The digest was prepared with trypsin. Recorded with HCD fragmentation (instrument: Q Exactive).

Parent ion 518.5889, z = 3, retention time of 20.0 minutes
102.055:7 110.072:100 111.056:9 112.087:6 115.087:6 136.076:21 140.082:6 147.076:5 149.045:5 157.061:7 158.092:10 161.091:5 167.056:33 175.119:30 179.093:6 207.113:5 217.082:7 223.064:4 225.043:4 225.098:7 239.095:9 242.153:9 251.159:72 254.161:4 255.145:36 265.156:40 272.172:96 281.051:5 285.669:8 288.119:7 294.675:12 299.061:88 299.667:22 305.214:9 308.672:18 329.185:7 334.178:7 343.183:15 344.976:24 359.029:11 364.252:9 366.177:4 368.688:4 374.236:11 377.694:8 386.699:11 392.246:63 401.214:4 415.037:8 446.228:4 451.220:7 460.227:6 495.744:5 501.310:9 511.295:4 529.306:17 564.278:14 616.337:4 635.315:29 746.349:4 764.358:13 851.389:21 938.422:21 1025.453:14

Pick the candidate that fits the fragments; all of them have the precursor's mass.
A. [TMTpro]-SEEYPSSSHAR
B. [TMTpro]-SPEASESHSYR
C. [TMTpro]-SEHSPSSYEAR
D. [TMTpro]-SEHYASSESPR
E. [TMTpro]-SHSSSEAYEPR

Select E ([TMTpro]-SHSSSEAYEPR).

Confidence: 99%
Fragment annotation: 175.119 = y1, 272.172 = y2, 401.214 = y3, 564.278 = y4, 635.315 = y5, 764.358 = y6, 851.389 = y7, 938.422 = y8, 1025.453 = y9, 392.246 = b1, 529.306 = b2, 265.156 = b2^2, 616.337 = b3, 308.672 = b3^2, 460.227 = b6^2, 495.744 = b7^2, 158.092 = y1-NH3, 254.161 = y2-H2O, 255.145 = y2-NH3, 746.349 = y6-H2O, 511.295 = b2-H2O, 299.667 = b3-H2O^2, 343.183 = b4-H2O^2, 386.699 = b5-H2O^2, 451.220 = b6-H2O^2, 364.252 = a1, 501.310 = a2, 217.082 = int. SE, 225.098 = int. HS, 288.119 = int. SEA, 102.055 = immonium E, 110.072 = immonium H, 112.087 = immonium R-NH3, 136.076 = immonium Y, 305.214 = cleaved tag